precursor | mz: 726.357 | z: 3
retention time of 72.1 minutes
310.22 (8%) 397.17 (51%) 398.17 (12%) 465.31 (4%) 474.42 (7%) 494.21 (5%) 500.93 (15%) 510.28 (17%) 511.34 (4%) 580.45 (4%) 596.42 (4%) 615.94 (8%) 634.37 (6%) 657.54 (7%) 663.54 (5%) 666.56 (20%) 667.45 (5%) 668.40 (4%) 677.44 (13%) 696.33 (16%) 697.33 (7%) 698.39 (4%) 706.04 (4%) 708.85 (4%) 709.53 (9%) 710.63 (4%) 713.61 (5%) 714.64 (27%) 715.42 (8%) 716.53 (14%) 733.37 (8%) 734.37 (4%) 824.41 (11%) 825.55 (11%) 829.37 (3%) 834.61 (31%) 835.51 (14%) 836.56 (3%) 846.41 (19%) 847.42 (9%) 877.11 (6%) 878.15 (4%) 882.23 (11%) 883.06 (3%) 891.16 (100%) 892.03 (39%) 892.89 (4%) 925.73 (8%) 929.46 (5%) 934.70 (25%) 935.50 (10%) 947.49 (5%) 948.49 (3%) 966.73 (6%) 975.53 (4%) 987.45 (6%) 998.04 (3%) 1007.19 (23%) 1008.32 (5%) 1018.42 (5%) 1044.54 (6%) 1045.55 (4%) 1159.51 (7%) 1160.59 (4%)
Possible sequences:
  INYDQVLTADGYQWISYK 99%
PTMs: none | Calculated monoisotopic mass: 2176.0477 Da | Intensity explained: 66% | Bonds covered: 13 of 17 | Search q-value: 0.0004 | Measured neutral mass: 2176.049 Da | Stretches of unproven order: I1-N2, Y3-Q5, Y17-K18
Annotation:
mz,ion
891.16,b15 2+
397.17,y3
834.61,b14 2+
934.70,b16 2+
1007.19,b17-H2O 2+
666.56,y11 2+
846.41,b7
510.28,y4
696.33,y5
500.93,b9-H2O 2+
677.44,b12 2+
398.17,y3 isotope
824.41,y6
847.42,b7 isotope
310.22,y2
615.94,y10 2+
733.37,b6
697.33,y5 isotope
1159.51,y9
987.45,y7
634.37,b5
1044.54,y8
494.21,y7 2+
947.49,b8
1018.42,b9
929.46,b8-H2O
1045.55,y8 isotope
1160.59,y9 isotope
511.34,y4 isotope
580.45,y9 2+
975.53,y16 2+
734.37,b6 isotope
829.37,b7-NH3
948.49,b8 isotope

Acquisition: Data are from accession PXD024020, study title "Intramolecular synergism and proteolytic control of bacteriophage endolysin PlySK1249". The study covers Streptococcus agalactiae FSL S3-026 and Streptococcus dysgalactiae subsp. equisimilis SK1249. The study examines how the multidomain architecture of the Streptococcus dysgalactiae phage endolysin PlySK1249 (amidase, LysM binding and CHAP endopeptidase domains) contributes to lysis and how host cell wall proteases cleave it. LC-MS/MS was used for three purposes: peptidoglycan digests from the full enzyme and truncated constructs, gel bands of proteolysed endolysin, and size-exclusion fractions of a cell wall protein extract, to identify the proteases. Digest: trypsin. Low-resolution MS/MS; allow 0.5 m/z on fragment masses.